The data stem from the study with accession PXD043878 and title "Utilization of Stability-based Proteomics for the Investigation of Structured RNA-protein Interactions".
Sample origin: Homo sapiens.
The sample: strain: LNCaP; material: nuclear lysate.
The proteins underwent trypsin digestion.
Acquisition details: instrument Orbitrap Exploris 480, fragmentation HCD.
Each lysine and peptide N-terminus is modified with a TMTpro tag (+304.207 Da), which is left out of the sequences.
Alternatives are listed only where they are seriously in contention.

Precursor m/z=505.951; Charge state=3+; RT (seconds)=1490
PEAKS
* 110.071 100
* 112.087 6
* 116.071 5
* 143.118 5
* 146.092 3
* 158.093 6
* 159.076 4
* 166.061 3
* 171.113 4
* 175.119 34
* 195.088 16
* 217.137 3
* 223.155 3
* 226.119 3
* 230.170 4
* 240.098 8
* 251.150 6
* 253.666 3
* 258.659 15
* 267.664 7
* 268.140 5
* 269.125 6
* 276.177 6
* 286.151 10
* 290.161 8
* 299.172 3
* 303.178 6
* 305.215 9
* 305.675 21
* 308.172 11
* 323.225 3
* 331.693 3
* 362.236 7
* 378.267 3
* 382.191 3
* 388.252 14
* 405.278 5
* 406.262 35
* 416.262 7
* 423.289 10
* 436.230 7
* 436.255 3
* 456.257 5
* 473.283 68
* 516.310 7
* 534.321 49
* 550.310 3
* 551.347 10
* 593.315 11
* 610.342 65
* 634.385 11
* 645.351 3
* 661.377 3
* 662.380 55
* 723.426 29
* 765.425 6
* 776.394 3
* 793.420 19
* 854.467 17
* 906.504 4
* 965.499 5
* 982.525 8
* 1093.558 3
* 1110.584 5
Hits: {"TQQMLHGLQR": "almost certain"}
Modifications: only the fixed ones; Formula: C58[13C]7H111N19[15N]2O18S; Calculated mass: 1514.8312 Da; Matched intensity: 82%; Backbone bonds with an ion: 9 of 9; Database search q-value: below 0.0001; Protein: Double-strand-break repair protein rad21 homolog (RAD21, O60216); Residues: 560-569; Protein's organism: Homo sapiens; Residues whose order the peaks leave open: none
What each peak is: y1 at 175.119, y2 at 303.178, y3 at 416.262, y4 at 473.283, y5 at 610.342, y5 2+ at 305.675, y6 at 723.426, y7 at 854.467, y8 at 982.525, y9 at 1110.584, b1 at 406.262, b2 at 534.321, b3 at 662.380, b4 at 793.420, b5 at 906.504, y1-NH3 at 158.093, y2-NH3 at 286.151, y4-NH3 at 456.257, y5-NH3 at 593.315, y8-NH3 at 965.499, y9-NH3 at 1093.558, b2-H2O at 516.310, b3-NH3 at 645.351, b4-NH3 at 776.394, a1 at 378.267, a3 at 634.385, a4 at 765.425, int(GL-CO) at 143.118, int(GL) at 171.113, int(HG) at 195.088, int(LH-CO) at 223.155, int(LH) at 251.150, int(GLQ) at 299.172, int(LHG) at 308.172, int(MLH) at 382.191, int(HGLQ) at 436.230, immonium H at 110.071, immonium R-NH3 at 112.087, intact tag at 305.215